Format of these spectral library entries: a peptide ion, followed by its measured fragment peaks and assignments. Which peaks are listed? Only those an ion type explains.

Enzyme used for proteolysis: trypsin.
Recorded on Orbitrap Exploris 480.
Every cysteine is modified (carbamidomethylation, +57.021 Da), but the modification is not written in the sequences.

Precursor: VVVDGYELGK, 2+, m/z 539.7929
129.102[28](y1-H2O+) 130.086[12](y1-NH3+) 136.076[21](imm. Y) 147.113[22](y1+) 171.149[93](a2+) 199.144[43](b2+) 204.134[12](y2+) 317.218[20](y3+)
446.261[12](y4+) 465.162[14](DGYE internal) 666.345[33](y6+) 781.372[57](y7+) 880.440[100](y8+) 979.510[17](y9+)
How sure: secure, 99%

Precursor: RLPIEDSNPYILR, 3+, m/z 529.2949
136.076[4](imm. Y) 175.119[11](y1+) 270.193[12](b2+) 288.203[4](y2+) 340.187[3](PIE internal) 401.287[13](y3+) 452.334[13](a4+) 480.329[25](b4+)
564.349[23](y4+) 609.372[17](b5+) 661.402[100](y5+) 724.398[32](b6+) 775.442[4](y6+) 793.421[9](b7-H2O+) 811.431[11](b7+) 897.476[8](a8+)
925.471[16](b8+) 977.508[4](y8+)
How sure: secure, 99%

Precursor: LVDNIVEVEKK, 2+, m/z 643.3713
129.102[27](y1-H2O+) 130.086[11](y1-NH3+) 147.113[24](y1+) 185.165[51](a2+) 213.160[17](b2+) 229.118[5](VE internal) 230.077[9](DN internal) 240.134[6](EK-H2O internal)
258.145[5](EK internal) 275.208[10](y2+) 328.186[8](b3+) 329.146[5](VDN internal) 343.161[10](DNI internal) 404.250[7](y3+) 442.229[15](b4+) 503.319[9](y4+)
555.312[5](b5+) 632.361[19](y5+) 731.429[53](y6+) 844.510[13](y7+) 958.557[19](y8+) 1055.569[4](y9-H2O+) 1056.558[9](y9-NH3+) 1073.583[100](y9+)
1172.659[22](y10+)
How sure: secure, 99%

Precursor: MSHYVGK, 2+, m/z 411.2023
110.071[67](imm. H) 129.102[52](y1-H2O+) 130.086[26](y1-NH3+) 136.076[13](imm. Y) 147.113[23](y1+) 186.124[10](y2-H2O+) 187.108[5](y2-NH3+) 191.085[17](a2+)
197.103[5](SH-CO internal) 204.134[40](y2+) 207.088[7](SH-H2O internal) 219.080[6](b2+) 225.098[51](SH internal) 273.135[16](HY-CO internal) 301.130[28](HY internal) 303.203[19](y3+)
338.128[15](b3-H2O+) 356.139[34](b3+) 370.151[6](SHY-H2O internal) 388.161[45](SHY internal) 400.197[8](HYV internal) 457.219[9](HYVG internal) 466.266[52](y4+) 487.230[20](SHYV internal)
491.207[12](a4+) 519.201[17](b4+) 603.325[90](y5+) 618.272[6](b5+) 672.346[19](y6-H2O+) 690.357[100](y6+)
How sure: secure, 99%